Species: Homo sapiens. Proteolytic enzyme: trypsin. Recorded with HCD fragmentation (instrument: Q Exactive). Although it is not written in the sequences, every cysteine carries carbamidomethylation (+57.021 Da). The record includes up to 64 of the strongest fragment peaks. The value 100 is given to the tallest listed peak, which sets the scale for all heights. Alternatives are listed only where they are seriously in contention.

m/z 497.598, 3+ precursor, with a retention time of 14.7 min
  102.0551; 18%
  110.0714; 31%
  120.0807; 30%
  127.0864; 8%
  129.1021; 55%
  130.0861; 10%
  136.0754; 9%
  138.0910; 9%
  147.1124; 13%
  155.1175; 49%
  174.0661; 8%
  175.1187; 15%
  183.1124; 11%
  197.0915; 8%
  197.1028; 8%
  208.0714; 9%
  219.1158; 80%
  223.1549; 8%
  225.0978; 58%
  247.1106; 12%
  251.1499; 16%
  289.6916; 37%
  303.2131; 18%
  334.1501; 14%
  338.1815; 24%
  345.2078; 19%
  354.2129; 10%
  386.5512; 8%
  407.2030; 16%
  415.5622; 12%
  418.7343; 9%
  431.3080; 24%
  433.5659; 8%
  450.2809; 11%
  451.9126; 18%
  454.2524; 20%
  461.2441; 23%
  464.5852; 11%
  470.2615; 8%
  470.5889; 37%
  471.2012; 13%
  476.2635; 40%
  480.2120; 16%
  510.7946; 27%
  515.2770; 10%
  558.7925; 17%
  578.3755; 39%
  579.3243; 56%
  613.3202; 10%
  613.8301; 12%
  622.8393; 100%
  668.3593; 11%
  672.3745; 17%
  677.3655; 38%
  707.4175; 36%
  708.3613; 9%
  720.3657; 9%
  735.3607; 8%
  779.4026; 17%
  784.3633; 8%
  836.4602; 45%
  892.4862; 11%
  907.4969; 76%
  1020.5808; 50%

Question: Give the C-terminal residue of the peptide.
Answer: K (lysine).

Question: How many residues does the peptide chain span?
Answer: Its length is 12 residues.

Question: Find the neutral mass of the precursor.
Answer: M = (m/z − 1.00728) × 3 = 1489.772 Da.

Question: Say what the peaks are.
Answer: [(622.8393, "y10^2+"), (219.1158, "a2"), (907.4969, "y7"), (225.0978, "SH internal"), (579.3243, "y9^2+"), (129.1021, "y1-H2O"), (1020.5808, "y8"), (836.4602, "y6"), (476.2635, "parent-CH4SO^3+"), (578.3755, "y4"), (289.6916, "y4^2+"), (707.4175, "y5"), (110.0714, "immonium H"), (120.0807, "immonium F"), (510.7946, "y8^2+"), (338.1815, "SHL internal"), (431.3080, "y3"), (454.2524, "y7^2+"), (345.2078, "y5-H2O^2+"), (102.0551, "immonium E"), (303.2131, "y2"), (672.3745, "y11^2+"), (407.2030, "b4-CH4SO"), (251.1499, "HL internal"), (471.2012, "b4"), (147.1124, "y1"), (247.1106, "b2"), (415.5622, "y10^3+"), (613.8301, "y10-H2O^2+"), (183.1124, "b2-CH4SO"), (354.2129, "y5^2+"), (130.0861, "y1-NH3"), (418.7343, "y6^2+"), (720.3657, "b7-CH4SO"), (197.1028, "SH-CO internal"), (223.1549, "HL-CO internal"), (386.5512, "y9^3+"), (784.3633, "b7")]

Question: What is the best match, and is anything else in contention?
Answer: M(ox)VSHLAEEFKRK [very high, 99%]